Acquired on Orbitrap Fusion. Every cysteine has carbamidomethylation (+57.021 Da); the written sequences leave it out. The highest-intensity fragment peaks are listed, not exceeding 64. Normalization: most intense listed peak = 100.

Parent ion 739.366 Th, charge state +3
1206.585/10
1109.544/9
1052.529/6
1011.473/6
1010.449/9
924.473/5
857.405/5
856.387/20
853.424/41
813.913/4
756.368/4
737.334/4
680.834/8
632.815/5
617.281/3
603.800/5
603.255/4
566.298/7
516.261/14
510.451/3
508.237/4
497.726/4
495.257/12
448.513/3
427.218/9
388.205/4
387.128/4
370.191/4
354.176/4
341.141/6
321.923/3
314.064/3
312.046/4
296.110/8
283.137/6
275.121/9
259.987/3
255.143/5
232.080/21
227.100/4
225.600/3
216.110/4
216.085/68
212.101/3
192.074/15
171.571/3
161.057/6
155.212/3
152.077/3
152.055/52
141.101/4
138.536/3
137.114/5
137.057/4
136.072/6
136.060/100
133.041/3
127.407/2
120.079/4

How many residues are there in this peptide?
The peptide is 21 residues long.

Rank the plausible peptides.
HHLQPENPGPGGAAPSLEQNR[Label:13C(6)15N(4)]
Conf.: 0.99

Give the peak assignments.
y3: 427.22
y6: 756.37
y7: 853.42
y8: 924.47
y10: 1052.53
y11: 1109.54
y12: 1206.59
y12^2+: 603.80
y14^2+: 680.83
b2: 275.12
b3: 388.21
b4: 516.26
b7: 856.39
b9: 1010.45
b3-H2O: 370.19
internal GPG: 212.10
internal PGGA: 283.14
internal PEN: 341.14
internal PGGAA: 354.18
b7 isotope: 857.41

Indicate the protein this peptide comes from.
Ribosomal RNA processing protein 1 homolog B (RRP1B, Q14684), residues 407 to 427.

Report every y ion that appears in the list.
y3, y6, y7, y8, y10, y11, y12 and y14.

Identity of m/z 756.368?
m/z 756.368 corresponds to y6, i.e. the last 6 residues (SLEQNR), charge 1+.

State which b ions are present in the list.
b2, b3, b4, b7 and b9.